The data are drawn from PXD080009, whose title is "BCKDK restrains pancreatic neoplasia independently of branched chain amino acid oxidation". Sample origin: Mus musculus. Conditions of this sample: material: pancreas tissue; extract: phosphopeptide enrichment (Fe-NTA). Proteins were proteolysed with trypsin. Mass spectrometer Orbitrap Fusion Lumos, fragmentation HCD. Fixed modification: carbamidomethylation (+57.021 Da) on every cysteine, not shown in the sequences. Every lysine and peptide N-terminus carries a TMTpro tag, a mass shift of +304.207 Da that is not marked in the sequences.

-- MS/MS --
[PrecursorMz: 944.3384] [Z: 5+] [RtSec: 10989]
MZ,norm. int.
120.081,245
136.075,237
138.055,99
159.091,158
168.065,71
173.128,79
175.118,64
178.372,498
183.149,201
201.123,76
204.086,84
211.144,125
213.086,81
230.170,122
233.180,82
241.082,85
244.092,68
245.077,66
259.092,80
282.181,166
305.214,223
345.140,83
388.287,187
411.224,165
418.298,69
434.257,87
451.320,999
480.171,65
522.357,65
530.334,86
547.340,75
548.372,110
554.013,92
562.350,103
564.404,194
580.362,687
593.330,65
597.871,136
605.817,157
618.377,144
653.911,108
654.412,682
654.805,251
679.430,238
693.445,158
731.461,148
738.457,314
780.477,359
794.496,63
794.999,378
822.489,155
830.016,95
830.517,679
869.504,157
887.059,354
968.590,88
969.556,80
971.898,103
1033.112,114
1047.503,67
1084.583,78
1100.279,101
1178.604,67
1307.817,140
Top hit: LKESQLPALAIYESVDDKWDTLPIAEVTVEK
Match confidence: 90%
Could also be: none found
Chemical formula: C191[13C]28H354N40[15N]8O64; Theoretical neutral mass: 4716.6624 Da; Error: -1.4 ppm; Source protein: Endoplasmic reticulum resident protein 27 (Erp27, Q9D8U3); Residues: 214-244; Species: Mus musculus
Peaks accounted for: 451.320 (y1+); 580.362 (y2+); 654.412 (b6++); 830.517 (b10++); 794.999 (b9++); 780.477 (y4+); 887.059 (b11++); 738.457 (b8++); 679.430 (y3+); 136.075 (imm. Y); 305.214 (whole tag); 183.149 (internal-LP-CO); 282.181 (internal-LPA); 411.224 (internal-PIAE); 159.091 (imm. W); 1307.817 (b6+); 597.871 (b5++); 211.144 (internal-LP); 1033.112 (b13++); 971.898 (b18+++); 562.350 (y2-H2O+); 968.590 (b12++); 345.140 (internal-ESQ); 173.128 (internal-VT-CO); 201.123 (internal-VT); 418.298 (b1+)